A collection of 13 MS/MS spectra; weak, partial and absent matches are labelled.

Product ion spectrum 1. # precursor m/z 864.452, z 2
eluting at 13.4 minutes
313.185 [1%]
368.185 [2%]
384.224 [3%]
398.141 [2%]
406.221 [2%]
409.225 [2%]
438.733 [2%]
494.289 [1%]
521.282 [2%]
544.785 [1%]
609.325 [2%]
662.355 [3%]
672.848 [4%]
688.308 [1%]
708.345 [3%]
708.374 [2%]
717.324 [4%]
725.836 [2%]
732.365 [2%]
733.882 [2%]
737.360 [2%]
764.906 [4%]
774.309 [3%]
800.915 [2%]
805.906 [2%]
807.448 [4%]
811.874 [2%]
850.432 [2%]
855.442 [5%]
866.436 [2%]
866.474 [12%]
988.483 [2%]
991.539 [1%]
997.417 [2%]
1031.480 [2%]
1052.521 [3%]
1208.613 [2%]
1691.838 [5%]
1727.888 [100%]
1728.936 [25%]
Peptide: [+57.0215]-AALAHSEIATTQAASTK (35%)
Measured neutral mass: 1726.889 Da
Peak labels: y10+ 991.539; y13++ 672.848; y14++ 708.374; y15++ 764.906; b3+ 313.185; b4+ 384.224; b5+ 521.282; b7+ 737.360; b8+ 850.432; b15-NH3++ 732.365; precursor-H2O++ 855.442; precursor+ 1727.888

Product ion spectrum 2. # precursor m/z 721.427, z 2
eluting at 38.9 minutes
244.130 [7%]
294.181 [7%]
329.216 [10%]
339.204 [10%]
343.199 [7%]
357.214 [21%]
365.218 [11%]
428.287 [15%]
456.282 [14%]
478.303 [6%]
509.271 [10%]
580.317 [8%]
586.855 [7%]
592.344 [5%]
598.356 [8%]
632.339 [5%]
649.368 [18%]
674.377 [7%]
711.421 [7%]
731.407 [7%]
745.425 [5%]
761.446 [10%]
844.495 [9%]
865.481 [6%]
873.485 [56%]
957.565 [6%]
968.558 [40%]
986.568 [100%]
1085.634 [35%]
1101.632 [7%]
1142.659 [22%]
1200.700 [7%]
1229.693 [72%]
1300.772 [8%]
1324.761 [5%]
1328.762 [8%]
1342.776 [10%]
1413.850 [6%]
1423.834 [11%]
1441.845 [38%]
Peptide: none found
Measured neutral mass: 1440.839 Da

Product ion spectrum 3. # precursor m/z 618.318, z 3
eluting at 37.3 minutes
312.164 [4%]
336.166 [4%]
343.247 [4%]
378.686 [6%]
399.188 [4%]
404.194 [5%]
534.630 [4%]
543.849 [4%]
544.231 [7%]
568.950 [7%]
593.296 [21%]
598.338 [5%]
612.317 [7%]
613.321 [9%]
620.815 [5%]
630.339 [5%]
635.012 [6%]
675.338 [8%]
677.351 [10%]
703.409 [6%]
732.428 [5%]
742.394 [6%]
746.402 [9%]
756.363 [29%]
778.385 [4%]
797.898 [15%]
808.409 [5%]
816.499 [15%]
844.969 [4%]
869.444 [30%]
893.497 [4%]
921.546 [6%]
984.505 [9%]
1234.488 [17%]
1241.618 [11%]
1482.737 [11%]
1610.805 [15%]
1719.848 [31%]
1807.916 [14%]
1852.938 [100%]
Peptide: K[+114.0317]QELEEILHDLESR (90%)
Theoretical neutral mass: 1851.9214 Da; Bonds covered: 7 of 13; Protein match: Myosin-10 (Myh10, Q61879); Measured neutral mass: 1851.932 Da; Stretches of unproven order: E5-I7, H9-D10, L11-R14
Peak labels: y6+ 756.363; y6++ 378.686; y7+ 869.444; y10++ 620.815; y11++ 677.351; y12+ 1482.737; y13+ 1610.805; b4+ 613.321; b7+ 984.505; b10++ 675.338; precursor-H2O+++ 612.317; precursor+ 1852.938

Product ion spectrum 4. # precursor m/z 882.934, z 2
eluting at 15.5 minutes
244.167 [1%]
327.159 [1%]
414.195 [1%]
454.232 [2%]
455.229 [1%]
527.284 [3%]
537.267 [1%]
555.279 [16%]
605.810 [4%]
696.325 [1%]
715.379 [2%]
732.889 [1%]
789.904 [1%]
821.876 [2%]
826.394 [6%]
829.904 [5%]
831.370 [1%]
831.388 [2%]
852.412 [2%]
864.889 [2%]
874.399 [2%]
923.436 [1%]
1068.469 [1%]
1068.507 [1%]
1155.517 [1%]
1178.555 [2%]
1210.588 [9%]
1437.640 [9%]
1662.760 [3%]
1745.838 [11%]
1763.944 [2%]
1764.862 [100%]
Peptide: LPENTPPC[+71.0371]QQVDQPK (35%)
Measured neutral mass: 1763.853 Da
Peak labels: y2+ 244.167; y10+ 1210.588; y14++ 826.394; b4+ 454.232; b5+ 555.279; b8+ 923.436; b5-H2O+ 537.267; a5+ 527.284; precursor+ 1764.862

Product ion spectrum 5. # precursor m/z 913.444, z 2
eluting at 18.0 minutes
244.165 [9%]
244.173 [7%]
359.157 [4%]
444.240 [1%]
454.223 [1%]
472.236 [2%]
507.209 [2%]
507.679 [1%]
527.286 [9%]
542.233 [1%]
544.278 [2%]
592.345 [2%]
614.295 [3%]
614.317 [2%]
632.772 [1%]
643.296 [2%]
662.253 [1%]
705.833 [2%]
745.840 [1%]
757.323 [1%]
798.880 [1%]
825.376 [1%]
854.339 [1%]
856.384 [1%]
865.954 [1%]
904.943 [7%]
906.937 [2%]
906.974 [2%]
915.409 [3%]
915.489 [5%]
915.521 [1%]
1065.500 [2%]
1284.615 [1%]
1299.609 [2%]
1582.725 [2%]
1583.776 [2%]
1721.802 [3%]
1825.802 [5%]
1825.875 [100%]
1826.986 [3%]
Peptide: TQELAFATH[+57.0215]QDPADPK (30%); TQELAFATHQD[+57.0215]PADPK (5%)
Localization is not certain.
Measured neutral mass: 1824.873 Da
Peak labels for the first candidate: y2+ 244.165; y5+ 527.286; y9+ 1065.500; y14++ 798.880; b3+ 359.157; b4+ 472.236; b11+ 1299.609; b14+ 1582.725; b4-H2O+ 454.223; precursor-NH3++ 904.943; precursor+ 1825.875

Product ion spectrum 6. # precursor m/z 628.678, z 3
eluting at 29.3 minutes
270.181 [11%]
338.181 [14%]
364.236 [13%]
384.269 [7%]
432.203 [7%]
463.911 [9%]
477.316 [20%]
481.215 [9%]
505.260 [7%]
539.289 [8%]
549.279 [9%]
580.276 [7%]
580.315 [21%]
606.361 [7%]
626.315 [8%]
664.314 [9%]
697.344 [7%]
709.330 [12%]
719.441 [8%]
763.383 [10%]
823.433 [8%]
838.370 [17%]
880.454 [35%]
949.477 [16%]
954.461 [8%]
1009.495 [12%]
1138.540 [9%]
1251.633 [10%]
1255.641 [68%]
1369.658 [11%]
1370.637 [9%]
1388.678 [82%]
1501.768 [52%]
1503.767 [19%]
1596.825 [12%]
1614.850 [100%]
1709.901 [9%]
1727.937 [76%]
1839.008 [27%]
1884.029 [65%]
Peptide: [+57.0215]-VLLLHLEEGKDLEYR (85%)
Theoretical neutral mass: 1883.0153 Da; Bonds covered: 12 of 14; Protein match: Unconventional myosin-Va (Myo5a, Q99104); Measured neutral mass: 1883.012 Da; Stretches of unproven order: K10-D11, L12-E13
Peak labels: y2+ 338.181; y4+ 580.315; y6+ 823.433; y7+ 880.454; y8+ 1009.495; y9+ 1138.540; y10+ 1251.633; y10++ 626.315; y11+ 1388.678; y12+ 1501.768; y13+ 1614.850; y14+ 1727.937; b2+ 270.181; b14+ 1709.901; precursor+ 1884.029; int(LLH) 364.236; int(LLLH) 477.316

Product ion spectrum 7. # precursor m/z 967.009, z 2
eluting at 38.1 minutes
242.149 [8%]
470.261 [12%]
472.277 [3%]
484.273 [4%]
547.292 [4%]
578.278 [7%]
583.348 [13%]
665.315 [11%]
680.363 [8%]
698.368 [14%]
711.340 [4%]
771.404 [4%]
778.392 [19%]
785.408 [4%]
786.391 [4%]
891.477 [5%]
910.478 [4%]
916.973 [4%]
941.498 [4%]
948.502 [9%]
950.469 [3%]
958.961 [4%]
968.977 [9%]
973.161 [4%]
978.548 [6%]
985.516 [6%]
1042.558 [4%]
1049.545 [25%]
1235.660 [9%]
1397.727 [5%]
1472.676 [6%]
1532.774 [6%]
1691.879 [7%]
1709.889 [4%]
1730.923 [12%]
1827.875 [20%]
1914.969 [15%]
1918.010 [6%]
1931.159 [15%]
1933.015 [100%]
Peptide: no peptide assigned
Measured neutral mass: 1932.003 Da

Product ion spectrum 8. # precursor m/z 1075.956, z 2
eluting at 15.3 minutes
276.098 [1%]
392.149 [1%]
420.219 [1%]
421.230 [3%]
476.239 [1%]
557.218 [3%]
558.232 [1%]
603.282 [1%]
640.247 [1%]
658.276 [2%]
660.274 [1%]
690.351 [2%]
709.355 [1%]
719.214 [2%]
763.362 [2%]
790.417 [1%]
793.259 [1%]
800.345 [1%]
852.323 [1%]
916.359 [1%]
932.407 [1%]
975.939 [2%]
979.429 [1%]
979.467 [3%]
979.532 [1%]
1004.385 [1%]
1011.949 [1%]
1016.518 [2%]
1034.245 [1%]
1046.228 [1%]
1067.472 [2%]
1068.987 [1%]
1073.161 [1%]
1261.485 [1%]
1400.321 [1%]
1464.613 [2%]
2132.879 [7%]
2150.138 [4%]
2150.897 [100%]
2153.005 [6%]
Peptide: [+57.0215]-SPDEATAADQESEDDLSASR (35%)
Measured neutral mass: 2149.897 Da
Peak labels: y4+ 420.219; y7+ 763.362; y9+ 979.429; b5+ 557.218; b6+ 658.276; b8+ 800.345; b6-H2O+ 640.247; precursor+ 2150.897

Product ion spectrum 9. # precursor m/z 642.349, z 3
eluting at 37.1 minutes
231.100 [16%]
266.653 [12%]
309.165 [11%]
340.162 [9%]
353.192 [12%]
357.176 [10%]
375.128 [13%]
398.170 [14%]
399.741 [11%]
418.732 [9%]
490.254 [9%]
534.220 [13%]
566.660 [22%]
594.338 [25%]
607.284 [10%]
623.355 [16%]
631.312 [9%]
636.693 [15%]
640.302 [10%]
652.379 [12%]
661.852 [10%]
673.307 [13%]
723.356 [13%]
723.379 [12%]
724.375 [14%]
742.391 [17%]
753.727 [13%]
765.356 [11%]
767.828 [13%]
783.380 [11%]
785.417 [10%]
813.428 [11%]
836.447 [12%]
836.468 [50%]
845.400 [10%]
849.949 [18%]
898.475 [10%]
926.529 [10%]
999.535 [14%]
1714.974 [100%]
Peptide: LLETIDQLYLEYAK[+57.0215]R (70%)
Measured neutral mass: 1924.025 Da
Peak labels: y4+ 594.338; y5+ 723.379; y6+ 836.468; y6++ 418.732; y7+ 999.535; y12++ 785.417; y13++ 849.949; b7+ 813.428; b8+ 926.529; y5-H2O++ 353.192; int(IDQ) 357.176

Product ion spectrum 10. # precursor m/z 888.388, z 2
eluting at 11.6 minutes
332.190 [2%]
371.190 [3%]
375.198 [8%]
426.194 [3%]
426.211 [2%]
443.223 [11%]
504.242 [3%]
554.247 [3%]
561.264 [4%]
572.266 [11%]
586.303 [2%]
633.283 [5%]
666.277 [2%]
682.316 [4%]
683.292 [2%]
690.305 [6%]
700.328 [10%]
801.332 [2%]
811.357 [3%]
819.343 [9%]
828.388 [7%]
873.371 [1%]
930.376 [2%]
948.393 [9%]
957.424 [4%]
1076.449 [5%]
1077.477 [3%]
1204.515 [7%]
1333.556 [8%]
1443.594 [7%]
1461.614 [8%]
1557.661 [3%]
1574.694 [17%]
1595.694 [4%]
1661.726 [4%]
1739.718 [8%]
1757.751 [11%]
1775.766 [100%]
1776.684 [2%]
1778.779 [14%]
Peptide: NSLQEQQEEEE[+57.0215]EAR (25%); NSLQEQQEEE[+57.0215]EEAR (25%); NSLQEQQEE[+57.0215]EEEAR (25%)
Localization is not certain.
Measured neutral mass: 1774.761 Da
Peak labels for the first candidate: y3+ 375.198; y4+ 561.264; y5+ 690.305; y6+ 819.343; y7+ 948.393; y8+ 1076.449; y9+ 1204.515; y10+ 1333.556; y11+ 1461.614; y12+ 1574.694; y13+ 1661.726; b4+ 443.223; b5+ 572.266; b6+ 700.328; b7+ 828.388; b8+ 957.424; y6-H2O+ 801.332; y7-H2O+ 930.376; y11-H2O+ 1443.594; y12-NH3+ 1557.661; b4-NH3+ 426.194; b5-H2O+ 554.247; b6-H2O+ 682.316; b6-NH3+ 683.292; b7-NH3+ 811.357; precursor+ 1775.766; int(LQE) 371.190

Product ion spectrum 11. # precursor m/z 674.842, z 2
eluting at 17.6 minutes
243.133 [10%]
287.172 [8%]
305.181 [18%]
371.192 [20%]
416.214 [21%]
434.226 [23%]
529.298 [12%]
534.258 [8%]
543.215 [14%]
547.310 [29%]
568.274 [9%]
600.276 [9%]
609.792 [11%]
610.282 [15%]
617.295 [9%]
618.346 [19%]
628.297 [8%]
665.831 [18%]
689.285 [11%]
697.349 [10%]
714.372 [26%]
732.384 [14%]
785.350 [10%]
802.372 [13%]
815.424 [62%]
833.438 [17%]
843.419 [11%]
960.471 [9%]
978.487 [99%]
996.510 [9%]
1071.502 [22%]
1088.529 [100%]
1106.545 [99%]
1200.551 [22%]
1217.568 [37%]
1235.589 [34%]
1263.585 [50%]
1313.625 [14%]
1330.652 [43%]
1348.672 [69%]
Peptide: LEQYT[-18.0106]NAIEGTK (80%)
Measured neutral mass: 1347.669 Da
Peak labels: y3+ 305.181; y4+ 434.226; y5+ 547.310; y6+ 618.346; y7+ 732.384; y8+ 815.424; y9+ 978.487; y10+ 1106.545; y11+ 1235.589; b2+ 243.133; b3+ 371.192; b4+ 534.258; b5+ 617.295; b7+ 802.372; y3-H2O+ 287.172; y4-H2O+ 416.214; y5-H2O+ 529.298; y7-H2O+ 714.372; y9-H2O+ 960.471; y10-H2O+ 1088.529; y11-H2O+ 1217.568; b7-NH3+ 785.350; precursor-H2O++ 665.831; precursor+ 1348.672

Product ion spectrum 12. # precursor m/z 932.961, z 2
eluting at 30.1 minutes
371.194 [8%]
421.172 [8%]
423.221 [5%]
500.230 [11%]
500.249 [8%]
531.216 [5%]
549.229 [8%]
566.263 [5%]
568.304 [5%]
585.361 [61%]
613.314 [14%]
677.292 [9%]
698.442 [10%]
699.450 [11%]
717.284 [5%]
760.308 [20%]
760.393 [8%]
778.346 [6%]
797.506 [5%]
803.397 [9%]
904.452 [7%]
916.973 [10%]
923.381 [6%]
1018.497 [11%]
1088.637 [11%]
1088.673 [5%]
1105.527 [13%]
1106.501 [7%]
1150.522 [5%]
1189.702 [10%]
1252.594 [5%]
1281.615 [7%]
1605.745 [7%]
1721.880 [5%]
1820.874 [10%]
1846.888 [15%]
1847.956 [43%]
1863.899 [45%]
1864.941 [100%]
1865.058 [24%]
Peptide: LEQELFSGGNT[-18.0106]GINFEK (35%)
Measured neutral mass: 1863.907 Da
Peak labels: y3+ 423.221; y10+ 1018.497; y11+ 1105.527; y12+ 1252.594; b3+ 371.194; b4+ 500.230; b5+ 613.314; b6+ 760.393; b8+ 904.452; y15-NH3+ 1605.745; y15-NH3++ 803.397

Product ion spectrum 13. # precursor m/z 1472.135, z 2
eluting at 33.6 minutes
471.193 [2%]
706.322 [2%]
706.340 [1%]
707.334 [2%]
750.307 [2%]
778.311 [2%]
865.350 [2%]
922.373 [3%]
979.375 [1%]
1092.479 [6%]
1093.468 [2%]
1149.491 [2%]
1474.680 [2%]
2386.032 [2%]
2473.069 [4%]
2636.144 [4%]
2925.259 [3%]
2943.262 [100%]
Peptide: [+57.0215]-SYYSGYSGGLGYGYGGFGGLGC[+57.0215]GC[+57.0215]NSIR (40%)
Measured neutral mass: 2942.255 Da
Peak labels: y6+ 706.322; y10+ 1093.468; y24+ 2386.032; y25+ 2473.069; y26+ 2636.144; b3+ 471.193; b6+ 778.311; b7+ 865.350; b8+ 922.373; b9+ 979.375; b10+ 1092.479; b11+ 1149.491; precursor+ 2943.262

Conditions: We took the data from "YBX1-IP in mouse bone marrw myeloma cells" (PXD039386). The sample originates from Mus musculus. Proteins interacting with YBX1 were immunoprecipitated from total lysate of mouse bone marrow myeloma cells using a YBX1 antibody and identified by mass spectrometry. Sample details: material: bone marrow myeloma cells; treatment: immunoprecipitation with anti-YBX1 antibody; extract: YBX1 immunoprecipitate, in-gel trypsin digest. Digestion protease: trypsin. The mass spectrometer used was Q Exactive HF, with CID as the fragmentation method.